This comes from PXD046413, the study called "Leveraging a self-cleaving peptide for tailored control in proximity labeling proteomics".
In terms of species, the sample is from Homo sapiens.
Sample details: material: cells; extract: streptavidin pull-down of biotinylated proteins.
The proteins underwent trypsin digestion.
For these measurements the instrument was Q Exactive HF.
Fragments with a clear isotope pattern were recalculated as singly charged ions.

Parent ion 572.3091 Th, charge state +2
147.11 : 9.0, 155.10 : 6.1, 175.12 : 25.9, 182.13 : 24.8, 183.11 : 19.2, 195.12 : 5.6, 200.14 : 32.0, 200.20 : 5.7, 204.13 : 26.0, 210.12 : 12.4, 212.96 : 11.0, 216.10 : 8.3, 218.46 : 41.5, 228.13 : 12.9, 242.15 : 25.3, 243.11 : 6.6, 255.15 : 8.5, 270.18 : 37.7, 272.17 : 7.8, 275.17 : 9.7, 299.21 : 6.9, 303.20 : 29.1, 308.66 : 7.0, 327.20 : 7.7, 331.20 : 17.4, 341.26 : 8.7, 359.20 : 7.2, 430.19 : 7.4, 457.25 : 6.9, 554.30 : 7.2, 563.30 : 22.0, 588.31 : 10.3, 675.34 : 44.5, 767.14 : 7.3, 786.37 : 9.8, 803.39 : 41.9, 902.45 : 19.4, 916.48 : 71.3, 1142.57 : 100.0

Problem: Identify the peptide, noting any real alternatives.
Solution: QVLQSTQSPR (confidence 99%)

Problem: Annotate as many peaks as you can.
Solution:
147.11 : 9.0 [unassigned], 155.10 : 6.1 [unassigned], 175.12 : 25.9 [y1], 182.13 : 24.8 [unassigned], 183.11 : 19.2 [unassigned], 195.12 : 5.6 [unassigned], 200.14 : 32.0 [a2], 200.20 : 5.7 [unassigned], 204.13 : 26.0 [unassigned], 210.12 : 12.4 [b2-18], 212.96 : 11.0 [unassigned], 216.10 : 8.3 [unassigned], 218.46 : 41.5 [unassigned], 228.13 : 12.9 [b2], 242.15 : 25.3 [unassigned], 243.11 : 6.6 [unassigned], 255.15 : 8.5 [y2-17], 270.18 : 37.7 [unassigned], 272.17 : 7.8 [y2], 275.17 : 9.7 [unassigned], 299.21 : 6.9 [unassigned], 303.20 : 29.1 [unassigned], 308.66 : 7.0 [unassigned], 327.20 : 7.7 [unassigned], 331.20 : 17.4 [unassigned], 341.26 : 8.7 [unassigned], 359.20 : 7.2 [y3], 430.19 : 7.4 [unassigned], 457.25 : 6.9 [unassigned], 554.30 : 7.2 [unassigned], 563.30 : 22.0 [parent-18(2+)], 588.31 : 10.3 [y5], 675.34 : 44.5 [y6], 767.14 : 7.3 [unassigned], 786.37 : 9.8 [y7-17], 803.39 : 41.9 [y7], 902.45 : 19.4 [unassigned], 916.48 : 71.3 [y8], 1142.57 : 100.0 [unassigned]

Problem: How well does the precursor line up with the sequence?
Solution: Calculation gives m/z 572.3095, hence an error of -0.6 ppm.

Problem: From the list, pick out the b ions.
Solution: b2.

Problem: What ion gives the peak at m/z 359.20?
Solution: mz=359.20; ion=y3; description=the last 3 residues (SPR), charge 1+